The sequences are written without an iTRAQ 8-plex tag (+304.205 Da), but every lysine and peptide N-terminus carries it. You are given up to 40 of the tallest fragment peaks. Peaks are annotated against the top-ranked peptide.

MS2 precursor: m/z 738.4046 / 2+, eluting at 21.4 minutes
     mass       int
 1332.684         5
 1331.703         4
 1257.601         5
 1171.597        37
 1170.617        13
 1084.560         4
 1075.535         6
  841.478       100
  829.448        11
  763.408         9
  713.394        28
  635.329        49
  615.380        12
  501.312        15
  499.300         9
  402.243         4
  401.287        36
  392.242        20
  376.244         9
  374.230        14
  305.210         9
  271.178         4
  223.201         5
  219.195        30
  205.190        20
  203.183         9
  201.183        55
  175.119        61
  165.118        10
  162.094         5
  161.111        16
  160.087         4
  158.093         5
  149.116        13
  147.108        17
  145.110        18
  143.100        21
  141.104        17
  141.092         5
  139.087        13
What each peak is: 175.119 (y1), 401.287 (y3), 615.380 (y5), 841.478 (y7), 1084.560 (y10), 392.242 (b1), 635.329 (b4), 158.093 (y1-NH3), 271.178 (y2-NH3), 305.210 (whole tag)
Top candidate: SAGDPEVDIIR [near certain]
Formula: C56[13C]7H106N17[15N]O22
Calculated monoisotopic mass: 1474.7934 Da
Precursor error: +0.8 ppm
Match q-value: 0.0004

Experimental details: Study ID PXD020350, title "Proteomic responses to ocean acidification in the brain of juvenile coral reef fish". The sample was obtained from Acanthochromis polyacanthus. The sample: material: whole brain; time: juvenile, 5 weeks old; extract: protein, tryptic peptides, SCX fractionated; mixed channels: control and elevated CO2 (short-term, long-term, inter-generational) for sensitive and tolerant parental phenotypes. Protease used: trypsin. These spectra were measured on Q Exactive HF.